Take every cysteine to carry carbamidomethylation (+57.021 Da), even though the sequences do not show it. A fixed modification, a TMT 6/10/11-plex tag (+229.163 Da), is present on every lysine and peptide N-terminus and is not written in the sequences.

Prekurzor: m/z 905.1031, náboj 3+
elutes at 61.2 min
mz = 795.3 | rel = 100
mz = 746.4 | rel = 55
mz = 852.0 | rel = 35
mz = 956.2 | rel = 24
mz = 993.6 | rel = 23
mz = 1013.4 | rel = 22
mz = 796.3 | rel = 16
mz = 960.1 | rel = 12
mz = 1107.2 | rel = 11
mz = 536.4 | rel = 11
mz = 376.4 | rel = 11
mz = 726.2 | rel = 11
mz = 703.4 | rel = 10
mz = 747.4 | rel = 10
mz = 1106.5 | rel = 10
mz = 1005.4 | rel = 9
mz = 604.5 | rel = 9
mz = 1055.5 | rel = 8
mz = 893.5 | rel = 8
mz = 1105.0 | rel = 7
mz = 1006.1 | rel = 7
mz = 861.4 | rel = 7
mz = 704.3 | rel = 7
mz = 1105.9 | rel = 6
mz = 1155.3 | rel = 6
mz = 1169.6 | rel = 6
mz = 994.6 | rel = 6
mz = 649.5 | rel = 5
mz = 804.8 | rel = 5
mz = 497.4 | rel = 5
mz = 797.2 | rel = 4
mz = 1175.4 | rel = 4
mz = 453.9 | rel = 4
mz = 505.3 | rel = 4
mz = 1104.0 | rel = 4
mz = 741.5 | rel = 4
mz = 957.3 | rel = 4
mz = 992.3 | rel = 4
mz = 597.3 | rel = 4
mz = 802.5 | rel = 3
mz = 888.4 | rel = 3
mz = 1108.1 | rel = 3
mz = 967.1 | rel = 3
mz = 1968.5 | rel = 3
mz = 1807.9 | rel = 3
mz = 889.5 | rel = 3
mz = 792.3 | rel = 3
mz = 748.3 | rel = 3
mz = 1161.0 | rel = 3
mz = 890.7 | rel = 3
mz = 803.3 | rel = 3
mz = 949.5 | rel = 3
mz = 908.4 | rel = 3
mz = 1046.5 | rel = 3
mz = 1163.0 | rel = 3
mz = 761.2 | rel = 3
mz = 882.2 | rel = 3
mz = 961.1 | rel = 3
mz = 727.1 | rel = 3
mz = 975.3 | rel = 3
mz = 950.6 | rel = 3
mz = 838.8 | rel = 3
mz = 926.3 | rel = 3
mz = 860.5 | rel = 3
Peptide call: YCEIPGPESEESLSCPLCK, 99%
PTMs: only the fixed ones
Theoretical neutral mass: 2712.2851 Da
Error: +0.9 ppm
Protein match: Tripartite motif-containing protein 10 (Trim10, Q9WUH5)
Residues: 43-61
Species: Mus musculus
Neutral mass: 2712.287 Da
Ions assigned: [(376.4, "y1"), (536.4, "y2"), (649.5, "y3"), (746.4, "y4"), (453.9, "y5^2"), (993.6, "y6"), (497.4, "y6^2"), (1106.5, "y7"), (726.2, "y10^2"), (960.1, "y15^2"), (795.3, "b4"), (949.5, "b6"), (1046.5, "b7"), (1175.4, "b8"), (1807.9, "b14"), (1169.6, "b18^2"), (852.0, "b13-H2O^2"), (747.4, "y4 M+1"), (796.3, "b4 M+1"), (994.6, "y6 M+1")]

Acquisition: Species in the dataset: Homo sapiens and Mus musculus. The study asks how the CTLH (GID) ubiquitin ligase complex, directed by YPEL5, eliminates RNA-regulatory proteins during late erythropoiesis. These runs are the 12 basic reversed-phase fractions of one TMT-multiplexed proteomics experiment on sorted blood reticulocytes, apparently comparing mice deficient in UBE2H or MAEA (CTLH pathway components) with controls. Experimental condition: material: sorted blood reticulocytes; method: TMT multiplexed, SPS-MS3 with FAIMS; fraction: BPRP fraction 11. The protease used was trypsin. Fragmentation was carried out by CID. Expect fragment mass errors of up to 0.5 m/z.